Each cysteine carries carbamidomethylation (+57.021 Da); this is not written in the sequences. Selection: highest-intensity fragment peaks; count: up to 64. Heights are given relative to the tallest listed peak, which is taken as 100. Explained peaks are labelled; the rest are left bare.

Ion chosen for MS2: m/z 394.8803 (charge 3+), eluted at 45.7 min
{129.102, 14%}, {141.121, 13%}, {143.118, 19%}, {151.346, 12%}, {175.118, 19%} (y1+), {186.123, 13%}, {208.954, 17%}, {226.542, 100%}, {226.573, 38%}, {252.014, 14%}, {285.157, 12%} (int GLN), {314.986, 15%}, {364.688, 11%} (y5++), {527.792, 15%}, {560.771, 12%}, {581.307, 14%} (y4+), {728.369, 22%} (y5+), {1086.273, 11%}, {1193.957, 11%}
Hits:
#1 AGLNVFKYDR: high
Mods: none
Bond coverage: 3 of 9
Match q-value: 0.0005
Observed mass: 1181.619 Da

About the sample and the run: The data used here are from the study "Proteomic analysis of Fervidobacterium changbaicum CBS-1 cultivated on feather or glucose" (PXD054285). The sample material stems from Fervidobacterium changbaicum. Sample details: strain: CBS-1; genome: CP026721. The proteins were cleaved with trypsin. The mass spectrometer used for acquisition was Orbitrap Exploris 480.